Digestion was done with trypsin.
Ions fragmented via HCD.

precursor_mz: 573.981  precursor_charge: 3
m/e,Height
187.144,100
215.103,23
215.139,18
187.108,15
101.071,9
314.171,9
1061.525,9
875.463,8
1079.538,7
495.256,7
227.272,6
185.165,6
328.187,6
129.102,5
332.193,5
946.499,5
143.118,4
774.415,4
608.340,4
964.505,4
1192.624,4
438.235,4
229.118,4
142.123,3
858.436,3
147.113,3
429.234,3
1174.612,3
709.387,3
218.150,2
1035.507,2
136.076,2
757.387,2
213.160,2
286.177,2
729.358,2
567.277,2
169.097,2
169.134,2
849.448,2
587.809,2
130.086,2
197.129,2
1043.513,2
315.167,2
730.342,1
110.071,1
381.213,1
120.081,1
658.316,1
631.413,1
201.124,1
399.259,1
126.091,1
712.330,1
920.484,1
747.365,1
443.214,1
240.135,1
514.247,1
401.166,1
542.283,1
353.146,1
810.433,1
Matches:
1) TIVDVLDAT[Dehydrated]TTLYNAK | 55%
2) TIVDVLDATT[Dehydrated]TLYNAK | 35%
The site of the modification is ambiguous.
Ions assigned for the first candidate:
  129.10 y1-H2O
  130.09 y1-NH3
  136.08 Imm-Y
  147.11 y1
  185.17 IV-CO internal
  187.11 VD-CO internal
  187.14 a2
  197.13 b2-H2O
  201.12 y2-NH3
  213.16 IV internal
  215.10 VD internal
  215.14 b2
  218.15 y2
  229.12 LD internal
  314.17 VDV internal
  315.17 y3-NH3
  328.19 IVD internal
  332.19 y3
  429.23 b4
  438.24 y8-H2O++
  443.21 DVLD internal
  495.26 y4
  587.81 y11-H2O++
  608.34 y5
  709.39 y6
  810.43 y7
  875.46 y8-H2O
  946.50 y9-H2O
  964.51 y9
  1061.53 y10-H2O
  1079.54 y10
  1174.61 y11-H2O
  1192.62 y11